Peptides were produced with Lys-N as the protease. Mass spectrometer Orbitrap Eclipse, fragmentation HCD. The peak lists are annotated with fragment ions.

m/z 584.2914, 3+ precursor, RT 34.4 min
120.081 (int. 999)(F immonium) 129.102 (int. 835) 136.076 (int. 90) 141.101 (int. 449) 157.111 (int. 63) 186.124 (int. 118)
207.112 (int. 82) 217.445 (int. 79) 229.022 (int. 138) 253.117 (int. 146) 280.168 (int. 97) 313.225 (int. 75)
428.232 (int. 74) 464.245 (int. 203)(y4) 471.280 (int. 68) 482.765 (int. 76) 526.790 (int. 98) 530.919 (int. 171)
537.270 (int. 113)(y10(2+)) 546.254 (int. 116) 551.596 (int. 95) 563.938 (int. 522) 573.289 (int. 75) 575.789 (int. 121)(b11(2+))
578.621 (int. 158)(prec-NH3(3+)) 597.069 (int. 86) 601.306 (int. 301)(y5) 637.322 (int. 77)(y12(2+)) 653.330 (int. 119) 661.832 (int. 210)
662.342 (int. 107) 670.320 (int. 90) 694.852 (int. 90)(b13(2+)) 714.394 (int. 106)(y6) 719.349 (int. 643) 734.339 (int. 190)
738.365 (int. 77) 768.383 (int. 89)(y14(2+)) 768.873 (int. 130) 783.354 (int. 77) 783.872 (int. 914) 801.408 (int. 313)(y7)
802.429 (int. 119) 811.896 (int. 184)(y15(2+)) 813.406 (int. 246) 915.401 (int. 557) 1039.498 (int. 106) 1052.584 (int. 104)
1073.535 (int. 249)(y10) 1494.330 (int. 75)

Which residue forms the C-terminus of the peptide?
S, serine.

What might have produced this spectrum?
KSFDSLGSQSLHTRTS
Est. probability: 0.90

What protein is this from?
Rho guanine nucleotide exchange factor 7 (ARHGEF7, Q14155), residues 152 to 167.